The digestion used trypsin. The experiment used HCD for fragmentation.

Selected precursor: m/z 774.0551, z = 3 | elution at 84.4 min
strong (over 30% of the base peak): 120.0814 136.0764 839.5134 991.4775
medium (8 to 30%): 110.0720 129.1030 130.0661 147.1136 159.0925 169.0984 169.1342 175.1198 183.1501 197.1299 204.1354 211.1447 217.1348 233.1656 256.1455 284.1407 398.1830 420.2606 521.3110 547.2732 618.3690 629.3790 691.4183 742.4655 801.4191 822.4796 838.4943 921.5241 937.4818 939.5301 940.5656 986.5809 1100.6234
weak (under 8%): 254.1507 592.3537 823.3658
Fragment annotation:
- 120.0814: F immonium
- 129.1030: y1-H2O
- 147.1136: y1
- 547.2732: y5
- 801.4191: b7
- 991.4775: y9
First choice: EPFISLNPFGQVPAFEDGDLK
Confidence: 60%
Not ruled out: something unlisted (40%)